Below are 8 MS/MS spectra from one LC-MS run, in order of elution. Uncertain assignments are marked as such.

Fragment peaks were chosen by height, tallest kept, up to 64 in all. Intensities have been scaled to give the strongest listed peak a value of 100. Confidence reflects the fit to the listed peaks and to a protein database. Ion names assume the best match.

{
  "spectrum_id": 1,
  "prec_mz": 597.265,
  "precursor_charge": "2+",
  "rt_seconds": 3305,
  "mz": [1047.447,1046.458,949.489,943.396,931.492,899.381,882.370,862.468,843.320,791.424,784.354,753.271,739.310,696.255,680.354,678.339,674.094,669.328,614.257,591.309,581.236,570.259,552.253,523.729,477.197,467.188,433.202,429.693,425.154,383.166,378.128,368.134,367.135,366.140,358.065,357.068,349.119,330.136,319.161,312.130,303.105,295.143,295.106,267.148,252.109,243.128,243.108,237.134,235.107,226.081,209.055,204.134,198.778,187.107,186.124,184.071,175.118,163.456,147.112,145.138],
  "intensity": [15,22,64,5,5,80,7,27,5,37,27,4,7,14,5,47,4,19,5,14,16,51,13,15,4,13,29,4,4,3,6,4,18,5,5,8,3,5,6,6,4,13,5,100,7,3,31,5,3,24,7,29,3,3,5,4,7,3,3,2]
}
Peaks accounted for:
147.112: y1
186.124: y2-H2O
187.107: y2-NH3
204.134: y2
237.134: internal VH
252.109: internal HN
267.148: a2
295.143: b2
319.161: y3
367.135: internal HNN(deam)
378.128: internal FDD
433.202: y4
467.188: internal DDVH
477.197: internal FDDV
523.729: y9^2
570.259: y5
669.328: y6
784.354: y7
899.381: y8
1046.458: y9
Suggested sequence: FFDDVHNN(deam)GK
Probability: 98%
Chemical formula: C53H72N14O18
Intensity explained: 51%
Neutral mass: 1192.515 Da

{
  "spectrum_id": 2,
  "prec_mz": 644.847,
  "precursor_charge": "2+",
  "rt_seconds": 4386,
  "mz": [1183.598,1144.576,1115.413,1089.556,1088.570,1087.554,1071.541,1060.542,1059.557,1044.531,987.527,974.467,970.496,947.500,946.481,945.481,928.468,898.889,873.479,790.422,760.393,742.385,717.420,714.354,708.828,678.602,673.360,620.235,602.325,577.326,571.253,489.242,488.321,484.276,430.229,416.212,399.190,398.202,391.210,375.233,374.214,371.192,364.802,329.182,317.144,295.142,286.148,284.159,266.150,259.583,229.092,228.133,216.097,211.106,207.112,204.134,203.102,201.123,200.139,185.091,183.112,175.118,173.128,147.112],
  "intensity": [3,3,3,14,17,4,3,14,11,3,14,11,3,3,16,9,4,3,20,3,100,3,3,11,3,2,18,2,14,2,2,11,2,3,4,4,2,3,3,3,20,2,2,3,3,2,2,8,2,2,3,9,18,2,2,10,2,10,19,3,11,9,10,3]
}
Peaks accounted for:
173.128: a2
175.118: y1
183.112: b2-H2O
185.091: internal TT-H2O
200.139: internal NI-CO
201.123: b2
203.102: internal TT
216.097: internal TN
228.133: internal NI
284.159: b3-H2O
286.148: y2-NH3
317.144: internal TTN
329.182: internal TNI
371.192: internal ALN(deam)A
374.214: y3
398.202: b4-H2O
399.190: b4-NH3
416.212: b4
430.229: internal TTNI
489.242: y4
602.325: y5
673.360: y6
742.385: y7-H2O
760.393: y7
873.479: y8
970.496: y9-NH3
987.527: y9
1071.541: y10-NH3
1088.570: y10
Suggested sequence: VTTNISALN(deam)AQR
Probability: 50%
Other contenders: VTTNISAIN(deam)AQR, 50%
The I/L forms fit the peaks equally well.
Neutral mass: 1287.679 Da

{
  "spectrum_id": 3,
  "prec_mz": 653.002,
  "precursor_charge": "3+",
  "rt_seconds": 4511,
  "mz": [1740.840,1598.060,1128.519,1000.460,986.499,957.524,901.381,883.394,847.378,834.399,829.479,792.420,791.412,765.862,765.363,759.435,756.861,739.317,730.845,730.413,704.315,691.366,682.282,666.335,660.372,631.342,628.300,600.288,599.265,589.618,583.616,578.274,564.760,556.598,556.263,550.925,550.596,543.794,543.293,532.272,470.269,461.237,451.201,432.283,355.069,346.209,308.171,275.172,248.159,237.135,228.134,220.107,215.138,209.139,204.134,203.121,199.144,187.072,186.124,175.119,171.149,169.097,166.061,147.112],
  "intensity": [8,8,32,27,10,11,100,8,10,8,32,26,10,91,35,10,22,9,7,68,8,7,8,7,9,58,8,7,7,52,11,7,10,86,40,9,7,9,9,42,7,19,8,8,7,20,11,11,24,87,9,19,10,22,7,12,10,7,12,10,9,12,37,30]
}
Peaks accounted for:
147.112: y1
186.124: y2-H2O
204.134: y2
275.172: y3
346.209: y4
451.201: b8^2
461.237: y5
470.269: y10-H2O^2
532.272: y6
564.760: b10^2
599.265: internal PESGEV
628.300: b5
631.342: y7
730.413: y8
829.479: y9
883.394: b8-H2O
901.381: b8
957.524: y10
1000.460: b9
1128.519: b10
Suggested sequence: SEK(cam)PESGEVQVVVADAAGK
Probability: 70%
Neutral mass: 1955.984 Da

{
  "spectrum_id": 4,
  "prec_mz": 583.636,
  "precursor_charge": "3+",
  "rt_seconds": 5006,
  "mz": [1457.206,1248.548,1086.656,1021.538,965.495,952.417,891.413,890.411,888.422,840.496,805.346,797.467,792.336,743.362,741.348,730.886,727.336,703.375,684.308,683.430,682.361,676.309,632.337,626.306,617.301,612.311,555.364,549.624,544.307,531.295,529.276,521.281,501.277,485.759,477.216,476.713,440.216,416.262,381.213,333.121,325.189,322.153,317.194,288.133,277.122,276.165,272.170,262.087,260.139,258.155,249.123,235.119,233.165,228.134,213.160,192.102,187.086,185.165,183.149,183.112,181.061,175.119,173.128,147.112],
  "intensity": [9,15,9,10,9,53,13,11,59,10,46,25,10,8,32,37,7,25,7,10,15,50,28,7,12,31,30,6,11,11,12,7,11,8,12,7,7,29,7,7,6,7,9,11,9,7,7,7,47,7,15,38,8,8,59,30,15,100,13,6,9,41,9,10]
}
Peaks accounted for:
175.119: y1
260.139: a2
288.133: b2
325.189: internal PLN
440.216: internal PLND
555.364: y5
612.311: b5
617.301: y11-NH3^2
682.361: y12^2
683.430: y6
727.336: b6
730.886: y13^2
797.467: y7
1021.538: y9
Suggested sequence: TWPLNDSHNQPAIVR via the M+1 peak
Probability: 99%
Chemical formula: C77H118N24O23
Intensity explained: 24%
Neutral mass: 1747.886 Da (M+1 peak)

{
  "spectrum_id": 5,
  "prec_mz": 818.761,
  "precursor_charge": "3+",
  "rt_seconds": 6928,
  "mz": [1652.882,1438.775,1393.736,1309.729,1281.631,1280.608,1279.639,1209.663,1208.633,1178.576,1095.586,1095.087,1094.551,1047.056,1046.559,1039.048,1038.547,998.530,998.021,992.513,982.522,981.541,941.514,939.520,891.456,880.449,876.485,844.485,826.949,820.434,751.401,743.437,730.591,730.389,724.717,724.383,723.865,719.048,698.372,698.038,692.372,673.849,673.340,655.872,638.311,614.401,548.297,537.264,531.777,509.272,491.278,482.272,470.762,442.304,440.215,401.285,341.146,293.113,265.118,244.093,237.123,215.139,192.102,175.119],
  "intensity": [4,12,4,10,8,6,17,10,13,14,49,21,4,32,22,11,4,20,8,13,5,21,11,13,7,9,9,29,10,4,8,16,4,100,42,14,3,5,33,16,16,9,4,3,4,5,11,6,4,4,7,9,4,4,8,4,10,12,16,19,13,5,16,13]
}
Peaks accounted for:
175.119: y1
237.123: a2
244.093: internal GGE
265.118: b2
341.146: internal PGGE
401.285: y3
440.215: internal PGGEV
482.272: y8-H2O^2
491.278: y8^2
537.264: internal PPGGEV
548.297: y9^2
614.401: y5
698.038: y19^3
698.372: y19^3 13C
730.389: y20^3
743.437: y6
826.949: y14^2
844.485: y7
876.485: y15^2
981.541: y8
998.021: y18^2
998.530: y18^2 13C
1046.559: y19^2
1047.056: y19^2 13C
1095.087: y20^2
1095.586: y9
1309.729: y11
1438.775: y12
1652.882: y14
Suggested sequence: YTPPGGEVTIETINHTENVIIR via the M+1 peak
Probability: 99%
Chemical formula: C108H173N29O36
Intensity explained: 63%
Neutral mass: 2453.261 Da (M+1 peak)

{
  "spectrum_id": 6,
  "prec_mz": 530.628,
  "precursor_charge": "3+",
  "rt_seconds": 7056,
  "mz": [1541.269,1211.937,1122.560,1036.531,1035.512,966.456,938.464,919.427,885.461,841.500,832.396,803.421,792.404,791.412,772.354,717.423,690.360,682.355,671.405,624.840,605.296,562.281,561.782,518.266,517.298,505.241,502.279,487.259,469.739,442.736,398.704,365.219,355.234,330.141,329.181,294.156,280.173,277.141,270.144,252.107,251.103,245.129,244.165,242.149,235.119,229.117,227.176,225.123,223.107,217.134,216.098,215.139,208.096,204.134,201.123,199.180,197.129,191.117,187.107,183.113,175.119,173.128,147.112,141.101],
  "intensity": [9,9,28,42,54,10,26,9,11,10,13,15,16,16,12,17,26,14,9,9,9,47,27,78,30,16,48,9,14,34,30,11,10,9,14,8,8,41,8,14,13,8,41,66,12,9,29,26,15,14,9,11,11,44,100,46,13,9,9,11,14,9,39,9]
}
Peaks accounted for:
147.112: y1
187.107: y2-NH3
204.134: y2
225.123: b2-NH3
242.149: b2
355.234: b3
469.739: y7^2
505.241: y4
518.266: y8^2
561.782: y9^2
690.360: y5
791.412: y6
832.396: internal PFTK(cam)WD
938.464: y7
1035.512: y8
1122.560: y9
Suggested sequence: LQLLSPFTK(cam)WDGK
Probability: 75%
Neutral mass: 1588.862 Da

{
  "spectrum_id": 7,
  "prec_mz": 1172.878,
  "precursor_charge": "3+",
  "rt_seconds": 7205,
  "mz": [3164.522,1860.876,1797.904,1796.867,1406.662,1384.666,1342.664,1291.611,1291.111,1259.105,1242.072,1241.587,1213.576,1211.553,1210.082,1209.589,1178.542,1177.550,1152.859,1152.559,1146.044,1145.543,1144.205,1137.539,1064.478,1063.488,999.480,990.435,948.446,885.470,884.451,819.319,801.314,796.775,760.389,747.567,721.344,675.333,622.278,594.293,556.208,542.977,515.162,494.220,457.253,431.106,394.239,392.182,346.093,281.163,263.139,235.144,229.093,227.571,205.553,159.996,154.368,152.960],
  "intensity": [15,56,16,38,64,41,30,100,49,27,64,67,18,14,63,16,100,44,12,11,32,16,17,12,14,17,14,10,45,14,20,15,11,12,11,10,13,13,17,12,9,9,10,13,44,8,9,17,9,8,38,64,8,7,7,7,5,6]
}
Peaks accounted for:
229.093: internal NN
235.144: a2
263.139: b2
392.182: b3
457.253: y4
494.220: internal PQMH
675.333: y6
760.389: y14^2
819.319: b7-NH3
948.446: y9
990.435: b18-NH3^2
999.480: y18^2
1063.488: y10
1177.550: y21^2
1209.589: y23-CH4SO^2
1210.082: y23-CH4SO^2 13C
1241.587: y23^2
1291.111: y24^2
1291.611: y12-H2O
1406.662: y13
1860.876: y17
Suggested sequence: YVEENNSVVGAPQMHPEDLPVFDTATAM(ox)PGQR via the M+1 peak
Probability: 75%
Other contenders: YVEEN(deam)NSVVGAPQMHPEDLPVFDTATAM(ox)PGQR, 5%; YVEENN(deam)SVVGAPQMHPEDLPVFDTATAM(ox)PGQR, 5%
The 1 Da shift has two readings: isotope or deamidation.
Neutral mass: 3515.612 Da (M+1 peak)

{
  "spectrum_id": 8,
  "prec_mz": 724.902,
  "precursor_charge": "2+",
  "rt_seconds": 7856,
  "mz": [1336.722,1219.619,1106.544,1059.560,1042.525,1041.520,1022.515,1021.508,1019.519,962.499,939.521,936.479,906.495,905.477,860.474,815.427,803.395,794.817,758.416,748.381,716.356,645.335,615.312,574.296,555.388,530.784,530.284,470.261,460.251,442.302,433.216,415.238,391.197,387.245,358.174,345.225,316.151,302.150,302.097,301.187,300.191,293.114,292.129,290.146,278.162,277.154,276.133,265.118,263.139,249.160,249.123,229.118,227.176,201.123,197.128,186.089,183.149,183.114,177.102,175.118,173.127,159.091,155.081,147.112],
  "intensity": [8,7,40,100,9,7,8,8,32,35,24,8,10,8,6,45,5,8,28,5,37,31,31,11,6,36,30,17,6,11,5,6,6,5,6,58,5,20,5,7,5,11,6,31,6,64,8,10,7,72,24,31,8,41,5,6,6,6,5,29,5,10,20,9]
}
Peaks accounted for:
155.081: internal PG
175.118: y1
186.089: internal AN
249.160: a2
277.154: b2
302.150: internal PGF
345.225: y3
460.251: y4
530.284: y10^2
530.784: y10^2 13C
574.296: y5
645.335: y6
758.416: y7
905.477: y8
962.499: y9
1042.525: y10-NH3
1059.560: y10
Suggested sequence: LYLPGFLANN(deam)GIR
Probability: 99%
Chemical formula: C68H105N17O18
Intensity explained: 48%
Neutral mass: 1447.789 Da

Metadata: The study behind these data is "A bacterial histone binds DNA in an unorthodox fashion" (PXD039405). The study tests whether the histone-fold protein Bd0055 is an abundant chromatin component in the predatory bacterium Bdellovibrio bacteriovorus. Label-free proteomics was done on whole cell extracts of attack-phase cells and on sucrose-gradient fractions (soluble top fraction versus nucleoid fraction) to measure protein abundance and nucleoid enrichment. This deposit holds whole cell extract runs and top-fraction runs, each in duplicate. Sample details: organism: Bdellovibrio bacteriovorus; material: cells; extract: whole cell extract; method: Q Exactive, HCD, 120 min gradient. The proteins were cleaved with trypsin. Fragmented using HCD.